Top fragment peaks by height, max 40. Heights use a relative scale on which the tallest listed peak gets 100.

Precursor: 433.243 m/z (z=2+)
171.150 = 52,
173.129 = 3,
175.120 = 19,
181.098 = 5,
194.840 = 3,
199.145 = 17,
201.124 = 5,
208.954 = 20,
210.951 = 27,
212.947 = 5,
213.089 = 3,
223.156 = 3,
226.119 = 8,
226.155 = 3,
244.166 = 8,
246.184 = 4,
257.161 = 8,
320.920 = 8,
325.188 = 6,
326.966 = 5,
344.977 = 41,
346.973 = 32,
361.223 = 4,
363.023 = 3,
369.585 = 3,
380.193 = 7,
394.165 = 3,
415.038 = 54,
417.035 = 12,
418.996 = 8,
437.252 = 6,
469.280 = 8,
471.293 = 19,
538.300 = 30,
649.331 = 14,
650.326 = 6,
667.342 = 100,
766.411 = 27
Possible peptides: {"VVETYVR": 0.99}
Modifications: none
Chemical formula: C39H64N10O12
Calculated mass: 864.4705 Da
Matched peaks:
171.15,a(2)
175.12,y(1)
199.15,b(2)
257.16,y(2)-NH3
394.17,internal ETY
437.25,y(3)
538.30,y(4)
649.33,y(5)-H2O
667.34,y(5)
766.41,y(6)

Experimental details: The sample is from Nicotiana benthamiana. Conditions of this sample: material: leaf; treatment: biotin labelling; extract: streptavidin enrichment of biotinylated proteins. The peptides result from digestion with trypsin. Mass spectrometer Q Exactive, fragmentation HCD.